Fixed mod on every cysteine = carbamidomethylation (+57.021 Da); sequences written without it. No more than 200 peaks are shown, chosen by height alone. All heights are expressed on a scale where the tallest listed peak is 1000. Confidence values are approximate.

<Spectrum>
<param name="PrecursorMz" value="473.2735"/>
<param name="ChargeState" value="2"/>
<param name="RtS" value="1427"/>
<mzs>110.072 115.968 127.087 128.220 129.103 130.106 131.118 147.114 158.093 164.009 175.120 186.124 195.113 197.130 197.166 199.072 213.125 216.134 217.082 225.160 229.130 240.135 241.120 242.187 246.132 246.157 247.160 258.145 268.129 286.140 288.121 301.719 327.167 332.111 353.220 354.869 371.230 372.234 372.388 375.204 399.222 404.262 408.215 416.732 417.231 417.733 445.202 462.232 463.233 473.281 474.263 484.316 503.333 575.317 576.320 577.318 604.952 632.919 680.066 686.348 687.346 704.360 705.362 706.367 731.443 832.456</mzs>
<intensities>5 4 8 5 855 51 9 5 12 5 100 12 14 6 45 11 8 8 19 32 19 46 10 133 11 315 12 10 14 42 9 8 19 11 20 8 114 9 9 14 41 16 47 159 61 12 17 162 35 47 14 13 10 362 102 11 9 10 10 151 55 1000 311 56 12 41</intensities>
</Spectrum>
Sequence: LKEISEAR
Estimated probability: 0.98
Bonds covered: 7 of 7; Measured neutral mass: 944.532 Da; Order not shown by the fragments: none
Identified fragments:
y_1-NH3	158.09
y_1	175.12
SE-H2O internal	199.07
SE internal	217.08
b_2-NH3	225.16
y_2-NH3	229.13
KE-H2O internal	240.14
b_2	242.19
y_2	246.16
y_2+i	247.16
KE internal	258.15
SEA internal	288.12
b_3-H2O	353.22
b_3	371.23
b_3+i	372.23
y_3	375.20
y_7-NH3(2+)	408.22
y_7(2+)	416.73
y_7(2+)+i	417.23
y_7(2+)+2i	417.73
y_4-NH3	445.20
y_4	462.23
y_4+i	463.23
b_4	484.32
y_5	575.32
y_5+i	576.32
y_6-H2O	686.35
y_6-H2O+i	687.35
y_6	704.36
y_6+i	705.36
y_6+2i	706.37
y_7	832.46

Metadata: Species sampled: Homo sapiens. The enzyme used for digestion was trypsin. Which fragmentation method? HCD.